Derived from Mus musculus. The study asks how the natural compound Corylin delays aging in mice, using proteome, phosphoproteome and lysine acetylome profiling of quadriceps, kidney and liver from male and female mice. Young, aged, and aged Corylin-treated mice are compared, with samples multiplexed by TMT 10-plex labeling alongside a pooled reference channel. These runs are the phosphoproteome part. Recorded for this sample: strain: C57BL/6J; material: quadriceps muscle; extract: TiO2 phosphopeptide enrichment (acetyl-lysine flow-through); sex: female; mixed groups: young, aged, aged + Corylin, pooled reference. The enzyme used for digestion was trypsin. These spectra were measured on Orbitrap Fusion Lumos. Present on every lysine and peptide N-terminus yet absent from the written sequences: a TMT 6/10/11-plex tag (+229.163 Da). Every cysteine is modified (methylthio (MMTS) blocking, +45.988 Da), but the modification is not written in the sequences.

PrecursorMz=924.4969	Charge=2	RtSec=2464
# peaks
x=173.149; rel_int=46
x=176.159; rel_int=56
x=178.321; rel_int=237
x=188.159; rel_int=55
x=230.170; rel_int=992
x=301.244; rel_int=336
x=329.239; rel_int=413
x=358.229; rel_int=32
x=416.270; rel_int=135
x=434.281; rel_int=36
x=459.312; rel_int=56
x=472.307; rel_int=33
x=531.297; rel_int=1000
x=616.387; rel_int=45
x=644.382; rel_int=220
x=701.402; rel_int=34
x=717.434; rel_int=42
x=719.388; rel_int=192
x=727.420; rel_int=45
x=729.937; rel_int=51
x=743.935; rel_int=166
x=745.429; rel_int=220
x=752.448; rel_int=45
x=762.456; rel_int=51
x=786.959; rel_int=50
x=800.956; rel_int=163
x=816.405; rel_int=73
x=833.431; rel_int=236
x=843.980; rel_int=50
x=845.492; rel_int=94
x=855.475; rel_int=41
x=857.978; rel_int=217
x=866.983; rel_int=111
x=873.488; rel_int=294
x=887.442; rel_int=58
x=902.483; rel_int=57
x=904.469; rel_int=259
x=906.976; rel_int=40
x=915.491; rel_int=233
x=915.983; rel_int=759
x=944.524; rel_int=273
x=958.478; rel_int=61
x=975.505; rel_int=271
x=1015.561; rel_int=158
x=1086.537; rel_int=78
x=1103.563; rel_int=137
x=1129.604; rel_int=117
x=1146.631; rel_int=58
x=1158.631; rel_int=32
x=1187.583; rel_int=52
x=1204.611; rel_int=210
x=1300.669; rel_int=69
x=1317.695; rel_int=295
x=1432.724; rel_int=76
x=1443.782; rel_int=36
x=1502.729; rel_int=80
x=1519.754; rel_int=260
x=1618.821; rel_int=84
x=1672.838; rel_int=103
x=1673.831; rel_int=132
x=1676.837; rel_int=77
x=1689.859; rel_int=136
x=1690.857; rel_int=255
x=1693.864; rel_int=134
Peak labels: 230.170 intact tag; 301.244 a1; 329.239 b1; 416.270 b2; 472.307 NK internal; 531.297 b3; 616.387 a4; 644.382 b4; 717.434 a5; 719.388 y4; 727.420 b5-H2O; 743.935 b10 2+; 745.429 b5; 800.956 b11 2+; 816.405 y5-NH3; 833.431 y5; 845.492 a6; 855.475 b6-H2O; 857.978 b12 2+; 873.488 b6; 887.442 y6-NH3; 904.469 y6; 915.491 precursor-H2O 2+; 915.983 precursor-NH3 2+; 944.524 b7; 958.478 y7-NH3; 975.505 y7; 1015.561 b8; 1086.537 y8-NH3; 1103.563 y8; 1129.604 b9; 1187.583 y9-NH3; 1204.611 y9; 1300.669 y10-NH3; 1317.695 y10; 1432.724 y11; 1502.729 y12-NH3; 1519.754 y12
Leading candidate: VSDLTQAANKNND [99%]
Mods: only the fixed ones
Precursor error: +0.1 ppm
Explained intensity: 80%
Bonds covered: 12 of 12
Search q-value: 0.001
Taxon: Mus musculus
Precursor neutral mass: 1846.979 Da
Specificity: one end was not made by the enzyme
Order taken from the database: none